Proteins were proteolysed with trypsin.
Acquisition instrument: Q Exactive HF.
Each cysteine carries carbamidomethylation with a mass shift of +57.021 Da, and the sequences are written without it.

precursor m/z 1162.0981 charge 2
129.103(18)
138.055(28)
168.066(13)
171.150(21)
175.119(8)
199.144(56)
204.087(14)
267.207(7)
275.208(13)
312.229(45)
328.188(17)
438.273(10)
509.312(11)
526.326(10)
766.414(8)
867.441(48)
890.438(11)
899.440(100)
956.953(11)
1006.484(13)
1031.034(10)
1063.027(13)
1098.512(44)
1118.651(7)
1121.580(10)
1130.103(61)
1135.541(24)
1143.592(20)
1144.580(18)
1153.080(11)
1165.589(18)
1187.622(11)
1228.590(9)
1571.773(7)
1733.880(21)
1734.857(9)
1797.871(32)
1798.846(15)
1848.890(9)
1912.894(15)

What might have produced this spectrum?
VVIVDPETNKEM(+15.99)SVQEAYKK
Estimated confidence: 99%

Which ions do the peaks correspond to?
129.103 (y1-18) | 171.150 (a2) | 199.144 (b2) | 275.208 (y2) | 312.229 (b3) | 328.188 (internal-IVD) | 438.273 (y3) | 509.312 (y4) | 526.326 (b5) | 766.414 (y6) | 867.441 (y15-64^2) | 890.438 (y15-18^2) | 899.440 (y15^2) | 956.953 (y16^2) | 1006.484 (y17^2) | 1031.034 (y18-64^2) | 1063.027 (y18^2) | 1130.103 (parent-64^2) | 1228.590 (y10) | 1571.773 (y13) | 1733.880 (y15-64) | 1797.871 (y15) | 1848.890 (y16-64) | 1912.894 (y16)

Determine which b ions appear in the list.
b2, b3 and b5.

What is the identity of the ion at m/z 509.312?
m/z 509.312 represents y4, namely the last 4 residues (AYKK), charge 1+.